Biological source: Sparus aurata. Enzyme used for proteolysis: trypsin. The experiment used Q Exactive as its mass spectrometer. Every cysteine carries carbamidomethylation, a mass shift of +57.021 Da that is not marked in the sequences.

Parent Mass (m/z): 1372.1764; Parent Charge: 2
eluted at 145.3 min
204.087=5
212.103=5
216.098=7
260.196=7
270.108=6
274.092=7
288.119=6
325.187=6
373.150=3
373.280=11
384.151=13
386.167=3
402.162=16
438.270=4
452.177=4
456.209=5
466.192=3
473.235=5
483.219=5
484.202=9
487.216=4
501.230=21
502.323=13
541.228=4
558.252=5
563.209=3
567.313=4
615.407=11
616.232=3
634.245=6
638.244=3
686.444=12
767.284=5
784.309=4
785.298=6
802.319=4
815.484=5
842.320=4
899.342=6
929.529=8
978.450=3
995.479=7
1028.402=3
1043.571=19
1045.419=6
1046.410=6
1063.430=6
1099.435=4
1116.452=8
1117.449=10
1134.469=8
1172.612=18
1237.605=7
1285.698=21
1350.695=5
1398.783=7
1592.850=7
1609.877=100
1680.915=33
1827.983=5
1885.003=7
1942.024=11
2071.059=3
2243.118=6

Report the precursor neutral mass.
The expression (m/z − 1.00728) × 2 evaluates to 2742.338 Da.

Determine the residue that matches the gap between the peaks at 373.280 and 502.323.
The residue matching the gap of 129.043 is glutamate (E), residue mass 129.043.

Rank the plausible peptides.
DATNVGDEGGFAPNILENNEALELLK
Estimated confidence: 99%

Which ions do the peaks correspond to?
internal-PN = 212.103, internal-TN = 216.098, y2 = 260.196, b3-H2O = 270.108, b3 = 288.119, internal-PNI = 325.187, y3 = 373.280, b4-H2O = 384.151, internal-NVGD = 386.167, b4 = 402.162, internal-PNIL = 438.270, a5 = 473.235, b5-H2O = 483.219, b5-NH3 = 484.202, b5 = 501.230, y4 = 502.323, b6-NH3 = 541.228, b6 = 558.252, internal-PNILE = 567.313, y5 = 615.407, y6 = 686.444, b8-H2O = 784.309, b8-NH3 = 785.298, b8 = 802.319, y7 = 815.484, b9-NH3 = 842.320, b10-NH3 = 899.342, y8 = 929.529, y9 = 1043.571, b11-H2O = 1045.419, b11-NH3 = 1046.410, b11 = 1063.430, b12-H2O = 1116.452, b12-NH3 = 1117.449, b12 = 1134.469, y10 = 1172.612, y11 = 1285.698, y12 = 1398.783, y14-NH3 = 1592.850, y14 = 1609.877, y15 = 1680.915, y16 = 1827.983, y17 = 1885.003, y18 = 1942.024, y19 = 2071.059, y21 = 2243.118

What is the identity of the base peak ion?
m/z 1609.877 is due to y14, that is, the last 14 residues (PNILENNEALELLK), charge 1+.

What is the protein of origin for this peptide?
Beta-enolase (ENO3, A0A671TZ14), residues 110 to 135; the same sequence is also encoded elsewhere (other genes: 1).

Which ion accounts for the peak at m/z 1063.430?
The peak at m/z 1063.430 is the ion b11, which here means the first 11 residues (DATNVGDEGGF), charge 1+.